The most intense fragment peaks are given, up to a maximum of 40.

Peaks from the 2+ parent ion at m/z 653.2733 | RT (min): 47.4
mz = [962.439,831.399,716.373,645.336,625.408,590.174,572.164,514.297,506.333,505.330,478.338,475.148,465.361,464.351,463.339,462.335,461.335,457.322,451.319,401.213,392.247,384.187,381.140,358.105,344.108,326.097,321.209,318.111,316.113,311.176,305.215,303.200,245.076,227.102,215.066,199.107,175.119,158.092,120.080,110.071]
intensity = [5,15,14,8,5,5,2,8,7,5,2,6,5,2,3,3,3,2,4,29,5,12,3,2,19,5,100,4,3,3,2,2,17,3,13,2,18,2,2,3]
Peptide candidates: {"[+42.0106]-GDEMDAMIPER": "99%"}
Modifications: acetylation on the N-terminus
Elemental formula: C52H84N14O21S2
Monoisotopic mass: 1304.5377 Da
Precursor error: -4.3 ppm
Share of listed intensity explained: 54%
Bonds covered: 8 of 10
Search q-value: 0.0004
Protein: Nuclear pore complex protein Nup214 (NUP214, P35658)
Location: 2-12
Protein's organism: Homo sapiens
Order not fixed by the main ion series: G1-D2, P9-E10
Peak assignments:
y1-17 158.092
y1 175.119
int. PE-28 199.107
b2 215.066
int. PE 227.102
int. DE 245.076
a3 316.113
int. MDA 318.111
b3-18 326.097
b3 344.108
y3-17 384.187
y3 401.213
b4 475.148
y4 514.297
b5-18 572.164
b5 590.174
y5 645.336
y6 716.373
y7 831.399
y8 962.439

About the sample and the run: Organism of origin: Homo sapiens. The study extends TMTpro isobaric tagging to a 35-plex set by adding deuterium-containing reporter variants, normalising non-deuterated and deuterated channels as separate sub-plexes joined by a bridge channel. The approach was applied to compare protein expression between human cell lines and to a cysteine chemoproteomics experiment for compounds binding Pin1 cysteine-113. Recorded for this sample: material: cells. Proteolytic enzyme: trypsin. Fragmentation by HCD.